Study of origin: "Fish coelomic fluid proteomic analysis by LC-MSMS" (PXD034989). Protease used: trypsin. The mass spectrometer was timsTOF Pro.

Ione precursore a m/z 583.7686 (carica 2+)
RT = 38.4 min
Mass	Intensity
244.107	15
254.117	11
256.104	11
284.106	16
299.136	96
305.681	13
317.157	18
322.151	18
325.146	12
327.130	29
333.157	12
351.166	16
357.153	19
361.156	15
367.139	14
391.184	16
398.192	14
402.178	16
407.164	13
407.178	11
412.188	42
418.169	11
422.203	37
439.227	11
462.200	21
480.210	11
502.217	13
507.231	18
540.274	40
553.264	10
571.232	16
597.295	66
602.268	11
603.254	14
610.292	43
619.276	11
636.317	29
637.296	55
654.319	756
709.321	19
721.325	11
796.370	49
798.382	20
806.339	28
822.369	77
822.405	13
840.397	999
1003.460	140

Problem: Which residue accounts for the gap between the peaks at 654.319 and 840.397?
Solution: A gap of 186.078 fits tryptophan (W), residue mass 186.079.

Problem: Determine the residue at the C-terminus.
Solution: Arginine, i.e. R.

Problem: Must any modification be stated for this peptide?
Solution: No modification to report.

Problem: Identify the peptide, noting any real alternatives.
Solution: YYWGGTYTR
Assignment confidence: 0.99

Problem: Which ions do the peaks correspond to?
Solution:
y3 439.227
y4 540.274
y5 597.295
y6 654.319
y7 840.397
y8 1003.460
b2 327.130
y3-NH3 422.203
y6-H2O 636.317
y6-NH3 637.296
y7-H2O 822.369
y7-NH3(2+) 412.188
a2 299.136
int(WG) 244.107
int(WGGT) 402.178